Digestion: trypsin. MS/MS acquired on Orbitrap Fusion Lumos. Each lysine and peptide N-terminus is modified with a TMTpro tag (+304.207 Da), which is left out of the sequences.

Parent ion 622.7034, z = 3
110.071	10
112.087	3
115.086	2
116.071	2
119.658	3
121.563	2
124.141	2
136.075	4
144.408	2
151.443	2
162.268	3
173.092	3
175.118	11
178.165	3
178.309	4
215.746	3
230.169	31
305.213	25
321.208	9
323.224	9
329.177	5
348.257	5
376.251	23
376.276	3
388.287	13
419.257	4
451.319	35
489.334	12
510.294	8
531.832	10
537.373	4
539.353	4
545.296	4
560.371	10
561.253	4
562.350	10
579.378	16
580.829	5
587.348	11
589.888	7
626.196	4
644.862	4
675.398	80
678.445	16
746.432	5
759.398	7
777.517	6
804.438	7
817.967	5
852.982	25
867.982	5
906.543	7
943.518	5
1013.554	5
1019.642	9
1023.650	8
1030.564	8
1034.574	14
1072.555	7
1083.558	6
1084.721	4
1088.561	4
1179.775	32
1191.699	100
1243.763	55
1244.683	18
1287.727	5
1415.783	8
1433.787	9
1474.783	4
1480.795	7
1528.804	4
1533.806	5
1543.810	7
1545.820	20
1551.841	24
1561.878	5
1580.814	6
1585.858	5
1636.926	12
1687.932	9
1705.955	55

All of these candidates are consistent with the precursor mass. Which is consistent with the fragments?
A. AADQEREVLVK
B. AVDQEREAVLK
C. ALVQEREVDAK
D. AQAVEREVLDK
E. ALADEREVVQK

Best fit: E

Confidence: confident, 99%
Peak identities: {"112.087": "R-NH3 immonium", "305.213": "tag ion", "348.257": "a1", "376.251": "b1", "451.319": "y1", "489.334": "b2", "531.832": "y6++", "545.296": "b7++", "560.371": "b3", "562.350": "y2-NH3", "579.378": "y2", "587.348": "y7-H2O++", "644.862": "y8-H2O++", "675.398": "b4", "678.445": "y3", "777.517": "y4", "804.438": "b5", "943.518": "b6-NH3", "1072.555": "b7-NH3", "1191.699": "y7", "1287.727": "b9", "1415.783": "b10"}